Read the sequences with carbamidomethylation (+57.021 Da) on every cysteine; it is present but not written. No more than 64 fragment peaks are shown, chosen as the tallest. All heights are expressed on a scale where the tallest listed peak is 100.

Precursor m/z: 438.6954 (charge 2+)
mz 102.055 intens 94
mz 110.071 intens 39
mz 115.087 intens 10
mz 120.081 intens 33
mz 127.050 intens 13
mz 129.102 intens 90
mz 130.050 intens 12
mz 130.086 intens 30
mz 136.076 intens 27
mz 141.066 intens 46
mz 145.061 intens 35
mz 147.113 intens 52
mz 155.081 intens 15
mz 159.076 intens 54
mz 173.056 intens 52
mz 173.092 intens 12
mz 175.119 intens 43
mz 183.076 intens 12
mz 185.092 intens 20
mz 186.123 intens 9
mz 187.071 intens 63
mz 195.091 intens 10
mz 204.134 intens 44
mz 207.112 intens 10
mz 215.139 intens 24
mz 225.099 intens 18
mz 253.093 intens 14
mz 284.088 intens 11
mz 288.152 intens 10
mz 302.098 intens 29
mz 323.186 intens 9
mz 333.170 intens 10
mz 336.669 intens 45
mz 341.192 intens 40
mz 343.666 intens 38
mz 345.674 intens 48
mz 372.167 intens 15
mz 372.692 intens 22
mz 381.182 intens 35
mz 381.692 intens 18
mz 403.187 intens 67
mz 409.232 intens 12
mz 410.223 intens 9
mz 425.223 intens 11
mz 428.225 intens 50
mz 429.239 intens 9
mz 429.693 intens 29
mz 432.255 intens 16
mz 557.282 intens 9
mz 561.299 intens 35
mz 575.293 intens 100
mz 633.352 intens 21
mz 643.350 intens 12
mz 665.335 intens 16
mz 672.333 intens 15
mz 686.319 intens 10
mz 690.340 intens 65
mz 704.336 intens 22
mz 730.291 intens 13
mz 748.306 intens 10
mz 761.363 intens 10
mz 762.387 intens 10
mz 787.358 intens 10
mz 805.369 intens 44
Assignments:
102.055,imm(E)
110.071,imm(H)
120.081,imm(F)
129.102,y1-H2O
130.086,y1-NH3
145.061,a2
147.113,y1
173.056,b2
186.123,y2-H2O
204.134,y2
284.088,b3-H2O
288.152,y5²⁺
302.098,b3
341.192,y3
343.666,y6-H2O²⁺
372.167,int FSH
381.182,y7²⁺
428.225,y4
429.693,p-H2O²⁺
557.282,y5-H2O
575.293,y5
686.319,y6-H2O
704.336,y6
761.363,y7
Plausible peptides:
1) DGEFSHGK (prob. 0.99)
Mods: none; Molecular formula: C37H53N11O14; Theoretical neutral mass: 875.3773 Da; Intensity explained: 49%; Cleavages seen: 7 of 7; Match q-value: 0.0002; Measured neutral mass: 875.376 Da

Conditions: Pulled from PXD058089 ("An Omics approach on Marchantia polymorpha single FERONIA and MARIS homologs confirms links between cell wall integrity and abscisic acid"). Organism(s): Marchantia polymorpha. Digestion of the proteins employed trypsin. Instrument: Q Exactive Plus, HCD.